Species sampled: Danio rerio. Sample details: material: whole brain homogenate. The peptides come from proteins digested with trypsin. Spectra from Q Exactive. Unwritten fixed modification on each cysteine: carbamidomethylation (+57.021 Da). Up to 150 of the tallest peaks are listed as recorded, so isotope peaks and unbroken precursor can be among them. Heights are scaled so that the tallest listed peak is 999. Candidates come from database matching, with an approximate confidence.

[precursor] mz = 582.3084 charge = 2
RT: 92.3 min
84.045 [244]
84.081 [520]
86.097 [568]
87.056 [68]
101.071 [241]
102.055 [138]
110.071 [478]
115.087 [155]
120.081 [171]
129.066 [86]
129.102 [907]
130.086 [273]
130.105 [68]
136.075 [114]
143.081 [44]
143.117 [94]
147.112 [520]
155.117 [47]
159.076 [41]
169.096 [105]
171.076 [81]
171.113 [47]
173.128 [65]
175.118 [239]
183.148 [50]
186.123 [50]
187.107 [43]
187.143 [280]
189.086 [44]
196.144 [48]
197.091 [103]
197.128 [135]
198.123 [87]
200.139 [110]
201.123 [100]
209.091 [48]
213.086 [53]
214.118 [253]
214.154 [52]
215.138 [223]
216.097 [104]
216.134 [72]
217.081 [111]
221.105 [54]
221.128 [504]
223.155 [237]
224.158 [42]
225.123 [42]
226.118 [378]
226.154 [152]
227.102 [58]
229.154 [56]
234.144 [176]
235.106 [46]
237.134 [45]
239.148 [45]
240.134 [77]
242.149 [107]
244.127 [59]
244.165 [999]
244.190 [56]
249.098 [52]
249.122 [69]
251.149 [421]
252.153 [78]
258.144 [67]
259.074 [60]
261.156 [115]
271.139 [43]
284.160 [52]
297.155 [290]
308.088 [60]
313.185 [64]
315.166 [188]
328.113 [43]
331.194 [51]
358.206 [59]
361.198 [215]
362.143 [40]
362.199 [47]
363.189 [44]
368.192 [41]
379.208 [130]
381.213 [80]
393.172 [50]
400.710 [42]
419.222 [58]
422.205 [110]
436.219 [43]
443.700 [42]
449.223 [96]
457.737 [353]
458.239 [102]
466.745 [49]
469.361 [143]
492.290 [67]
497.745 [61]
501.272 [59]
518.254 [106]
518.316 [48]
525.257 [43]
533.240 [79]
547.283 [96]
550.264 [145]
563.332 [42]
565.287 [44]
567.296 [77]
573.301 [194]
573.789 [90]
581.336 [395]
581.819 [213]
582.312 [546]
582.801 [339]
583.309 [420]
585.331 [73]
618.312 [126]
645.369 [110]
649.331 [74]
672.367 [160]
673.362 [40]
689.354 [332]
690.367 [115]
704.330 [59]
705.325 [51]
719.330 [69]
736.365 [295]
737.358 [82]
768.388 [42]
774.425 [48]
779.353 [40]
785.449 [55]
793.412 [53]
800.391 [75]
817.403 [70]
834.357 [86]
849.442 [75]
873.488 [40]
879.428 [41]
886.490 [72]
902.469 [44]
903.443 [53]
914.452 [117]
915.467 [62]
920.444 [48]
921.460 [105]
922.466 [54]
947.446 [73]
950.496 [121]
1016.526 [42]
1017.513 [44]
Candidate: VNTLSVQM(+15.99)QK (very high, 99%)
Molecular formula: C48H86N14O17S; Calculated monoisotopic mass: 1162.6016 Da; Error: +0.5 ppm; Taxon: Danio rerio; Order taken from the database: V1-N2, M8-Q9
Annotation: imm(Q-NH3) (84.045), imm(K-NH3) (84.081), imm(L/I) (86.097), imm(N) (87.056), imm(Q) (101.071), y1-H2O (129.102), y1-NH3 (130.086), y1-H2O iso1 (130.105), y1 (147.112), a2 (186.123), b2-NH3 (197.091), b2 (214.118), y2-NH3 (258.144), b3-H2O (297.155), b3 (315.166), y3-CH4SO (358.206), y3 (422.205), y8-H2O++ (466.745), y4-NH3 (533.240), y4 (550.264), parent-H2O++ (573.301), parent-NH3++ (573.789), y5-CH4SO (585.331), y5 (649.331), y6-CH4SO (672.367), y6 (736.365), y7-CH4SO (785.449), y7 (849.442), y8 (950.496)